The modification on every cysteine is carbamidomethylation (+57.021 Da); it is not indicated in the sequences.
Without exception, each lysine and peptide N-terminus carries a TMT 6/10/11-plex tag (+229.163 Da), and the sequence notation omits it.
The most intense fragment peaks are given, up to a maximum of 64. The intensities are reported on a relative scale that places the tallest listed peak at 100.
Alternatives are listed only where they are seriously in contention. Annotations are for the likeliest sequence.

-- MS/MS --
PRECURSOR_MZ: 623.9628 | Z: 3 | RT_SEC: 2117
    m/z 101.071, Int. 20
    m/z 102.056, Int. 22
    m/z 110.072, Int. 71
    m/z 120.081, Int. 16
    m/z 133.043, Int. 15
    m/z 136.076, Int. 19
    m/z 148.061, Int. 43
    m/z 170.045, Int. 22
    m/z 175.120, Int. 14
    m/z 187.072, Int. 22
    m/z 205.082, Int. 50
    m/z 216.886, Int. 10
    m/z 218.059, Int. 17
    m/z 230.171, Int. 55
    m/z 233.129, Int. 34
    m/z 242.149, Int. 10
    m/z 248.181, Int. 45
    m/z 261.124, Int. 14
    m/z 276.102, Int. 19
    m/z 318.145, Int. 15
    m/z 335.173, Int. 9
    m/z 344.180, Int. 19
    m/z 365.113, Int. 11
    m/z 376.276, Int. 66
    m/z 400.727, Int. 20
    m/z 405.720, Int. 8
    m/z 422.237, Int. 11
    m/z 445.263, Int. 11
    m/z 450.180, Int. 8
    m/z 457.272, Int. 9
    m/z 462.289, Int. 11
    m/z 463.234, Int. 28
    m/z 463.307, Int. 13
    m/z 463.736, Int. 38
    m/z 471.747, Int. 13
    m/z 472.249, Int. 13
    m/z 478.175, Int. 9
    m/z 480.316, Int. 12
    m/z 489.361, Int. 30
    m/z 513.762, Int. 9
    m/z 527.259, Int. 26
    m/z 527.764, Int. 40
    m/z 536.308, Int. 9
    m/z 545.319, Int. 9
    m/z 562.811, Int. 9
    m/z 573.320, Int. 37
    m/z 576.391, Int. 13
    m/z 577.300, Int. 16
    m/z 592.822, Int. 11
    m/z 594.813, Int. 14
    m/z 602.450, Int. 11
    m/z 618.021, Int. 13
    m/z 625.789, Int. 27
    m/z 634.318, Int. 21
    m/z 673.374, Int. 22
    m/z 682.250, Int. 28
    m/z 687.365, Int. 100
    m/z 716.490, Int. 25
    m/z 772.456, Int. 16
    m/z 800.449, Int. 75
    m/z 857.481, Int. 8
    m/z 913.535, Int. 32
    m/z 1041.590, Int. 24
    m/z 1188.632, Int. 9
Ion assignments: 148.061 y1 +E, 205.082 y2 +G, 365.113 y3 +C, 682.250 y6 +PYG, 445.263 b2 +NT, 573.320 b3 +Q, 687.365 b4 +N, 800.449 b5 +L, 913.535 b6 +I, 1041.590 b7 +Q, 1188.632 b8 +M[Oxidation], 187.072 y2-18, 772.456 a5, 318.145 int PYG, 478.175 int PYGC, 101.071 imm Q, 102.056 imm E, 133.043 imm C(cam), 136.076 imm Y, 230.171 tag ion
Potential peptides:
1. NTQNLIQM[Oxidation]PYGCGE (90%)
2. NTQNLLQM[Oxidation]PYGCGE (10%)
The I/L forms fit the peaks equally well.
Calculated monoisotopic mass: 1868.8600 Da; Error: +3.5 ppm; Explained intensity: 42%; Neutral mass: 1868.867 Da

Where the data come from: Organism: Rattus norvegicus. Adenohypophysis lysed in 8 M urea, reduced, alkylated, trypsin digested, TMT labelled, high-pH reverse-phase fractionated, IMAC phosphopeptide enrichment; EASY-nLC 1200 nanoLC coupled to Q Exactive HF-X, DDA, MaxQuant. Conditions of this sample: material: adenohypophysis; multiplexed conditions: negative control and GnRH (gonadorelin) treated. Enzyme: trypsin. Ions fragmented via HCD.